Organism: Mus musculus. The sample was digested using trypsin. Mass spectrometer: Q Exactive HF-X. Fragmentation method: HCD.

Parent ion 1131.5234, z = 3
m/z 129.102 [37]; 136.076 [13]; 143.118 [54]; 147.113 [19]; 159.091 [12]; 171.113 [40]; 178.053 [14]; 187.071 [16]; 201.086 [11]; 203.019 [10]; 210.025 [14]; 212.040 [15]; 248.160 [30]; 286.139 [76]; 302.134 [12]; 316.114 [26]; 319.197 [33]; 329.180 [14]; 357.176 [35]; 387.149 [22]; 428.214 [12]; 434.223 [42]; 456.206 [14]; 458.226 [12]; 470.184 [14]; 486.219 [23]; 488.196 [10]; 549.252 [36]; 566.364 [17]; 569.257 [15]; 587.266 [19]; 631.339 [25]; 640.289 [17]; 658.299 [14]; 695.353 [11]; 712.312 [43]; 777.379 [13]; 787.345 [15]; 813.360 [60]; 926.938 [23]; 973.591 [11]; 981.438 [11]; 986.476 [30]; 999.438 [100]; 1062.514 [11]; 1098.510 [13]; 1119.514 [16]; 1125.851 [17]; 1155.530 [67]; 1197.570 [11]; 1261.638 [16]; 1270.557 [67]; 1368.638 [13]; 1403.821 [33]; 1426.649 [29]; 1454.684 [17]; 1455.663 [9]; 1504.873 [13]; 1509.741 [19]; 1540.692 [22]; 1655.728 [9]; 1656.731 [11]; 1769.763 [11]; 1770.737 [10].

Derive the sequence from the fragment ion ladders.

Converting the precursor at m/z 1131.5234 (3+) to neutral mass gives 3391.548 Da.

Stepping through the y ions from the C-terminus, beginning from water plus a proton (19.018):
y1 147.113: +128.095 = K
y2 248.160: +101.047 = T
y3 319.197: +71.037 = A
y4 434.223: +115.026 = D
y5 549.252: +115.029 = D
y6 712.312: +163.060 = Y
y7 813.360: +101.048 = T
y8 999.438: +186.078 = W
y9 1098.510: +99.072 = V
y10 1155.530: +57.020 = G
y11 1270.557: +115.027 = D
y(n) 1426.649: +156.092 = a gap that may be R, or G + V (this step gives no order)
y(n) 1540.692: +114.043 = N
y(n) 1655.728: +115.036 = D
y(n) 1769.763: +114.035 = N
Last y ion to MH+: 1622.79 = a gap that this step does not resolve

Reading from the N-terminal end, the b series starts at a proton (1.007):
b2 171.113: +170.106 = a gap that may be A + V, or G + L/I (this step gives no order)
b3 286.139: +115.026 = D
b4 357.176: +71.037 = A
b5 486.219: +129.043 = E
b6 587.266: +101.047 = T
b7 658.299: +71.033 = A
b8 787.345: +129.046 = E
b10 986.476: +199.131 = a gap that may be A + K (this step gives no order)
b12 1261.638: +275.162 = a gap that may be F + K (this step gives no order)

b 1261.638 plus y 1769.763 differs from the neutral mass plus two protons by 362.16 = a gap that this step does not resolve

That gives [170.106 Da]DAETAE[199.131 Da][275.162 Da][362.16 Da]NDN[156.092 Da]DGVWTYDDATK; these steps do not settle the rest.

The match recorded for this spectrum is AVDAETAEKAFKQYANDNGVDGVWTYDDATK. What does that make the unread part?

The gap of 170.106 is AV, calculated 170.106.
The gap of 199.131 is KA, calculated 199.132.
The gap of 275.162 is FK, calculated 275.163.
The gap of 362.16 is QYA, calculated 362.159.
The gap of 156.092 is GV, calculated 156.090.
Its calculated mass is 3391.548 Da, and the precursor gives 3391.548.

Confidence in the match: secure, 99%
Ions assigned:
m/z 999.438: y8
m/z 286.139: b3
m/z 1270.557: y11
m/z 1155.530: y10
m/z 813.360: y7
m/z 143.118: a2
m/z 712.312: y6
m/z 434.223: y4
m/z 171.113: b2
m/z 129.102: y1-H2O
m/z 549.252: y5
m/z 357.176: b4
m/z 319.197: y3
m/z 986.476: b10
m/z 248.160: y2
m/z 1426.649: y13
m/z 316.114: int. DAE
m/z 926.938: b17++
m/z 486.219: b5
m/z 1540.692: y14
m/z 587.266: b6
m/z 147.113: y1
m/z 640.289: b7-H2O
m/z 1125.851: precursor-NH3+++
m/z 1119.514: b21++
m/z 187.071: int. DA
m/z 1261.638: b12
m/z 787.345: b8
m/z 569.257: b6-H2O
m/z 329.180: a4
m/z 658.299: b7
m/z 136.076: imm(Y)
m/z 1098.510: y9
m/z 458.226: b9++
m/z 159.091: imm(W)
m/z 302.134: int. AET
m/z 1197.570: b23++
m/z 1769.763: y16
m/z 201.086: int. AE
m/z 695.353: b13++
m/z 981.438: y8-H2O
m/z 1656.731: y15 13C
m/z 1655.728: y15